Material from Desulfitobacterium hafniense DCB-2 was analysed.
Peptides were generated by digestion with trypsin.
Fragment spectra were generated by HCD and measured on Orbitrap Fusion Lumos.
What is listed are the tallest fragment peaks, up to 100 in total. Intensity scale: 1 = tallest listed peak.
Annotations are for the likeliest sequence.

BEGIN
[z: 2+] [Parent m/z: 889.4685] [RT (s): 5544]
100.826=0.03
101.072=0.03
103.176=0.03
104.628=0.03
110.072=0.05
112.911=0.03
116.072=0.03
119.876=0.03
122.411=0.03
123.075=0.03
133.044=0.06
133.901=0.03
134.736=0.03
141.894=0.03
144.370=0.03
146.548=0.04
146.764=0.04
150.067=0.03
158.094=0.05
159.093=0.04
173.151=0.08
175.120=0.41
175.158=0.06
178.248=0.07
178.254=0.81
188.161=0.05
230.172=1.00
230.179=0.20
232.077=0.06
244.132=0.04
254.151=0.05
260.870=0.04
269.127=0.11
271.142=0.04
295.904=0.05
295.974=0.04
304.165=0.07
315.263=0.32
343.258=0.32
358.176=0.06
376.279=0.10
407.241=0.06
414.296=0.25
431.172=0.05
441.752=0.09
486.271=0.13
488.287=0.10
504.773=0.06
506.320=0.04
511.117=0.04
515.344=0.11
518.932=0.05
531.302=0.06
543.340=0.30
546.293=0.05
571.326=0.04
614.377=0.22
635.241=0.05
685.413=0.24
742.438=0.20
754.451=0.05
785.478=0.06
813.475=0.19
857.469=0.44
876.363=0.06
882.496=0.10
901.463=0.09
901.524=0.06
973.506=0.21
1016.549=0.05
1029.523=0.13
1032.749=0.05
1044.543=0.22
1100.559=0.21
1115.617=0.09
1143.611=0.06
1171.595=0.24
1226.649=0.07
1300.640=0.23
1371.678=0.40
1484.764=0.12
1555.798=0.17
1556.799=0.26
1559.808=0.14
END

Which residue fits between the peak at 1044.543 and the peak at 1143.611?
Observed 99.068, residue mass 99.068, matched to valine (V).

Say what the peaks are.
mz,ion
133.044,immonium C(cam)
158.094,y1-NH3
175.120,y1
230.172,whole tag
271.142,internal-AAGA
304.165,y2
315.263,a1
343.258,b1
414.296,b2
488.287,y4
515.344,a3
543.340,b3
571.326,y5-CH4SO
614.377,b4
685.413,b5
742.438,b6
785.478,a7
813.475,b7
857.469,prec-CH4SO++
901.463,y8-CH4SO
973.506,b8
1016.549,a9
1029.523,y10-CH4SO
1044.543,b9
1100.559,y11-CH4SO
1115.617,a10
1143.611,b10
1171.595,y12-CH4SO
1226.649,b11-CH4SO
1300.640,y13-CH4SO
1371.678,y14-CH4SO

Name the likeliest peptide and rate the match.
(tmt)-IAEAAGAC(cam)AVM(ox)ALER [secure, 99%]

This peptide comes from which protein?
Pyridoxal 5'-phosphate synthase subunit PdxS (pdxS, B8FZR3), residues 32 to 46.

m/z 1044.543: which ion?
It is b9 at m/z 1044.543: the first 9 residues (IAEAAGACA), charge 1+.